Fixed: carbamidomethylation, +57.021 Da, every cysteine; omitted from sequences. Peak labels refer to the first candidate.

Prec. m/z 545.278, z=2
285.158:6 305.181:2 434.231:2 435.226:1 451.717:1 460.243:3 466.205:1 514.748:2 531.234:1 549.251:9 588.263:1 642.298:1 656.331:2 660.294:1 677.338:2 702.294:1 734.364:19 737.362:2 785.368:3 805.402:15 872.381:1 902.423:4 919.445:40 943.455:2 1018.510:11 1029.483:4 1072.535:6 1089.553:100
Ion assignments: 285.158: b3, 305.181: y3, 434.231: y4, 451.717: y9-17^2, 531.234: y5-18, 549.251: y5, 656.331: b7, 677.338: y6, 734.364: y7, 785.368: b8, 805.402: y8, 902.423: y9-17, 919.445: y9, 943.455: b10, 1018.510: y10, 1089.553: parent
Interpretation: AVNAGKDESAK
ID confidence: 99%
PTMs: none
Chemical formula: C44H76N14O18
Matched intensity: 90%
Bond coverage: 9 of 10
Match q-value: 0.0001
Protein: ATP synthase subunit alpha (atpA, B8H5I2)
Location: 189-199
Residues the ladder does not order: S9-A10

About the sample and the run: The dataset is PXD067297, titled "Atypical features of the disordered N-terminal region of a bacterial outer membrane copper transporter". Derived from Caulobacter vibrioides NA1000. The sample: strain: NA1000; medium: PYE. Protease for the digest: trypsin. For these measurements the instrument was timsTOF Pro.